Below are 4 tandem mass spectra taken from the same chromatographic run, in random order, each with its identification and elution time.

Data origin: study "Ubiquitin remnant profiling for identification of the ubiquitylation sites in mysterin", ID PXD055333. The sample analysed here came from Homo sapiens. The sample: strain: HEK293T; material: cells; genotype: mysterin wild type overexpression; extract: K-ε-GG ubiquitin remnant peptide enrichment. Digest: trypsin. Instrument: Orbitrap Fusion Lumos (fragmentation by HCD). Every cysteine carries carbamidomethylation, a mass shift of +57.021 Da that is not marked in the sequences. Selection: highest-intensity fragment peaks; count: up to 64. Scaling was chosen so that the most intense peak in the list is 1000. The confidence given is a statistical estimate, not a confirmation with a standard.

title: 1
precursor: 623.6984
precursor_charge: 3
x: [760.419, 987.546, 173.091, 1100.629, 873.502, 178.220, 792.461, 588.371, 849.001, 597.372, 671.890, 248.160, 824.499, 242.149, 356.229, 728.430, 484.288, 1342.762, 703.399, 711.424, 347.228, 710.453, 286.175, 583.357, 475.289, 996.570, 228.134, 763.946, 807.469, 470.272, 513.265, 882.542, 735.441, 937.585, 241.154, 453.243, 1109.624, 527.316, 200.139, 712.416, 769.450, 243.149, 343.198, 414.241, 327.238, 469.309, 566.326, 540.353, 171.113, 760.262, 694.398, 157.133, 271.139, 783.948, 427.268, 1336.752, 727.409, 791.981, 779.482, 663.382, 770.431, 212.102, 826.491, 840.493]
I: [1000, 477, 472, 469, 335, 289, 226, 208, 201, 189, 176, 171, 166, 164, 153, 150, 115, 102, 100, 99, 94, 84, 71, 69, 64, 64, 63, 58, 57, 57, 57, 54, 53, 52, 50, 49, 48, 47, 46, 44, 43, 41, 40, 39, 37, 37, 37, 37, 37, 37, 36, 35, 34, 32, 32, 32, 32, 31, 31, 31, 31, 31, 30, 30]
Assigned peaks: 248.16 (y2), 347.23 (y3), 475.29 (y4), 588.37 (y5), 703.40 (y6), 760.42 (y7), 873.50 (y8), 987.55 (y9), 1100.63 (y10), 1342.76 (y11), 671.89 (y11++), 728.43 (y12++), 763.95 (y13++), 792.46 (y14++), 849.00 (y15++), 173.09 (b2), 286.18 (b3), 343.20 (b4), 414.24 (b5), 527.32 (b6), 769.45 (b7), 882.54 (b8), 996.57 (b9), 663.38 (y11-NH3++), 783.95 (y14-NH3++), 840.49 (y15-NH3++), 171.11 (int IG), 200.14 (int LN-CO), 228.13 (int LN), 242.15 (int LQ), 356.23 (int LK[+114.0429]), 427.27 (int ALK[+114.0429]), 469.31 (int LK[+114.0429]L), 470.27 (int K[+114.0429]LN), 484.29 (int GALK[+114.0429]), 540.35 (int ALK[+114.0429]L), 583.36 (int LK[+114.0429]LN)
Sequence: TAIGALK[+114.0429]LNIGDLQVTK 99%
Eluted at 79.6 min

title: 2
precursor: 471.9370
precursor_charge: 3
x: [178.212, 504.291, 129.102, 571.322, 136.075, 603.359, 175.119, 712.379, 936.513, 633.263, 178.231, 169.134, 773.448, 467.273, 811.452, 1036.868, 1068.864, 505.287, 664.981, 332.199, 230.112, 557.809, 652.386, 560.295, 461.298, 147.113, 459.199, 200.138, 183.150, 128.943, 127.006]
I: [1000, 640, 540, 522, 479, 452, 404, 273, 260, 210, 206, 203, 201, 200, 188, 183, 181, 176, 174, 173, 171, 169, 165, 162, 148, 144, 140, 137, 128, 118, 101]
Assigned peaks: 175.12 (y1), 504.29 (y3), 603.36 (y4), 773.45 (y6), 936.51 (y7), 712.38 (b6), 811.45 (b7), 200.14 (a2), 136.08 (Y immonium)
Sequence: LNLHYAVVSK[+114.0429]R 99%
Eluted at 48.6 min

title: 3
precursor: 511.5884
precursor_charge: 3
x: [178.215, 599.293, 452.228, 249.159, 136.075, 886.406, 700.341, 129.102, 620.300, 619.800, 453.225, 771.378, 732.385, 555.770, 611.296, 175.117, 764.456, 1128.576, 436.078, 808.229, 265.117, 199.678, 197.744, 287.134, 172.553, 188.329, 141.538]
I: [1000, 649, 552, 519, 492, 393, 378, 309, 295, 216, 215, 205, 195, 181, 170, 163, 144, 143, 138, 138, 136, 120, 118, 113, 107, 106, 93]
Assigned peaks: 175.12 (y1), 452.23 (y3), 599.29 (y4), 700.34 (y5), 771.38 (y6), 886.41 (y7), 555.77 (y8-H2O++), 619.80 (y9-H2O++), 249.16 (a2), 136.08 (Y immonium), 620.30 (y9-H2O++ 13C)
Sequence: IYQK[+114.0429]DATFYNR 99%
Eluted at 47.4 min

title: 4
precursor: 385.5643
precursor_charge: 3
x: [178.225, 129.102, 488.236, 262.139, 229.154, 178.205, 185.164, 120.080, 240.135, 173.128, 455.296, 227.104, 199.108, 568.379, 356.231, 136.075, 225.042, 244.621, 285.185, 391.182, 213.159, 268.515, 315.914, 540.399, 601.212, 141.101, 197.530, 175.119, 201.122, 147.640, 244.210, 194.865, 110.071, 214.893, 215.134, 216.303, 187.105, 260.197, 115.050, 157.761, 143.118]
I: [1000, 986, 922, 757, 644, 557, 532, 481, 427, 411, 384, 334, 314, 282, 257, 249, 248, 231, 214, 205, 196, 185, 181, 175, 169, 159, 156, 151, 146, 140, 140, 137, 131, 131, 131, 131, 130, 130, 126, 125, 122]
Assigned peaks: 262.14 (y2), 391.18 (y3), 488.24 (y4), 244.62 (y4++), 213.16 (b2), 455.30 (b3), 568.38 (b4), 185.16 (a2)
Sequence: VLK[+114.0429]LVPEKD 99%
Eluted at 49.0 min